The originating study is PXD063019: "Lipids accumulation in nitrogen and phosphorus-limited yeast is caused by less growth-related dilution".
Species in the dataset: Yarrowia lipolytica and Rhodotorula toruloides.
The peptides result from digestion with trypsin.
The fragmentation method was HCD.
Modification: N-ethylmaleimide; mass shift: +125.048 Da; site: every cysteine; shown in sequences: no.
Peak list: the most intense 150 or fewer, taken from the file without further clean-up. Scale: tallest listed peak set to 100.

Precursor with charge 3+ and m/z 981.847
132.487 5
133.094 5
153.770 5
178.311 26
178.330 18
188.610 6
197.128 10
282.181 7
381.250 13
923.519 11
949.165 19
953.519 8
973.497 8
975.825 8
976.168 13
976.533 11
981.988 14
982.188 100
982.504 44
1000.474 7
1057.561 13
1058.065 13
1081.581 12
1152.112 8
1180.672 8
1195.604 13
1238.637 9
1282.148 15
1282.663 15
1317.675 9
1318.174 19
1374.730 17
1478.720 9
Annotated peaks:
  953.519 y9
  1081.581 y10 +Q
  1180.672 y11 +V
  973.497 y18^2
  1057.561 y20^2 +PA
  1238.637 y24^2
  1282.148 y25^2 +S
  1317.675 y26^2 +A
  197.128 b2 +VP
  381.250 b4 +LA
  282.181 internal PLA
  1058.065 y20^2 M+1
  1318.174 y26^2 M+1
Sequences that fit:
1. VPLASSSSTPATPSHETLVQVAYTSLATK (probable)
Modifications: none
Chemical formula: C129H211N33O45
Monoisotopic mass: 2942.5237 Da
Matched intensity: 29%
Backbone bonds with an ion: 9 of 28
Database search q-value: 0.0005
Observed mass: 2942.519 Da